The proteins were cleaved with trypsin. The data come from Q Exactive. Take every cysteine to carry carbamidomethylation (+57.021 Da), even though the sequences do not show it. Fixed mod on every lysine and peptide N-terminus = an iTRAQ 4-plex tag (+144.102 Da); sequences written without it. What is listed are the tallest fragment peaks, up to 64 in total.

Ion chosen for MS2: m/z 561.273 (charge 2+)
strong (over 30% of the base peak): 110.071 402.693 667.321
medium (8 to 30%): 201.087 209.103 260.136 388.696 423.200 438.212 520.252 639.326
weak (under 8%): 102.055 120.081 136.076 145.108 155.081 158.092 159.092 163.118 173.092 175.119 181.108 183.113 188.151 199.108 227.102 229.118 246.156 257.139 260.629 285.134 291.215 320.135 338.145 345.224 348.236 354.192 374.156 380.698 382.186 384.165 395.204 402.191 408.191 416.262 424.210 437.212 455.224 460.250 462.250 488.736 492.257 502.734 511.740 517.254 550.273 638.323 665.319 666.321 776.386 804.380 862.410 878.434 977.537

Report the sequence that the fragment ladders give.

The precursor at m/z 561.273, charge 2+, has a neutral mass of 1120.531 Da.

b ladder, read from the N-terminal end, beginning with a proton (1.007):
b1 260.136: +259.129 = D with the terminal +144.10
b2 423.200: +163.064 = Y
b3 520.252: +97.052 = P
b4 667.321: +147.069 = F
b5 804.380: +137.059 = H
End of the b ladder to MH+ - H2O: 299.15 = a mass that would fit L/I + W

These steps get as far as DYPFH(299.15 Da), leaving the gaps open.

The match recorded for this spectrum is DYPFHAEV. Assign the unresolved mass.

Gap 299.15 -> AEV (299.148)
The peptide's calculated mass is 1120.531 Da.

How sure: high, 99%
Peak assignments:
102.055 → imm E
110.071 → imm H
120.081 → imm F
136.076 → imm Y
145.108 → tag ion
173.092 → int AE-CO
181.108 → int HA-CO
201.087 → int AE
209.103 → int HA
229.118 → y2-H2O
257.139 → int FH-CO
260.136 → b1
285.134 → int FH
320.135 → int HAE-H2O
338.145 → int HAE
382.186 → int PFH
395.204 → a2
402.693 → b5 2+
408.191 → int YPF
423.200 → b2
437.212 → y4-H2O
438.212 → b6 2+
455.224 → y4
492.257 → a3
502.734 → b7 2+
520.252 → b3
639.326 → a4
667.321 → b4
776.386 → a5
804.380 → b5
862.410 → y7